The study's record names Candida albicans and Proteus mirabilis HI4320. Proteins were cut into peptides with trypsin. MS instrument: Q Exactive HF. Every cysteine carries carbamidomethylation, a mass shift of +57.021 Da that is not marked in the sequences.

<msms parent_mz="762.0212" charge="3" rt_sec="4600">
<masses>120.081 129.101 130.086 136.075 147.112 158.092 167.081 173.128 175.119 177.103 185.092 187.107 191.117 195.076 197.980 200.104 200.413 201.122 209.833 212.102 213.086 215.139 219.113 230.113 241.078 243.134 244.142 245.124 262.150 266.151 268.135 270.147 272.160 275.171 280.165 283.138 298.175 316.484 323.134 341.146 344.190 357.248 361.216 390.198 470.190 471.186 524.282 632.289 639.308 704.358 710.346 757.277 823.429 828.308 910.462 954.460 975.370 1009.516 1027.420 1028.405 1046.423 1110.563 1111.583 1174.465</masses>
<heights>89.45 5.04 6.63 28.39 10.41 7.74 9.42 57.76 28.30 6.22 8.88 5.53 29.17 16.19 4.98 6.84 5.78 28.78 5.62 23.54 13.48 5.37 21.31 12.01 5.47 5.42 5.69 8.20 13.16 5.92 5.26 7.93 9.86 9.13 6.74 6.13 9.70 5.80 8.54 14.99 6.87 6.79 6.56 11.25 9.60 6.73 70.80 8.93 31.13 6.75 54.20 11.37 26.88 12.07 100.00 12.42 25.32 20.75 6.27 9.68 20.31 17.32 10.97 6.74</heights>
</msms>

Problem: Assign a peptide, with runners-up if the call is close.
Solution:
1. FASTHNDSDAQTVSLADYVSR - 99%

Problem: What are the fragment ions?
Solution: y8 = 910.462; immonium F = 120.081; y4 = 524.282; int. TV-CO = 173.128; y6 = 710.346; y5 = 639.308; a2 = 191.117; int. TV = 201.122; immonium Y = 136.075; y1 = 175.119; y7 = 823.429; b9 = 975.370; int. QT-H2O = 212.102; b2 = 219.113; y9 = 1009.516; b10 = 1046.423; y10 = 1110.563; y2 = 262.150; int. QT = 230.113; int. SLA = 272.160; b10-H2O = 1028.405; y2-NH3 = 245.124; y1-NH3 = 158.092; y3-NH3 = 344.190; int. AQ = 200.104; b11 = 1174.465; y3 = 361.216; y2-H2O = 244.142; int. VS = 187.107

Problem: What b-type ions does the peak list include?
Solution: b2, b9, b10 and b11.

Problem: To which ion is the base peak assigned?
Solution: At m/z 910.462 the ion is y8, which denotes the last 8 residues (SLADYVSR), charge 1+.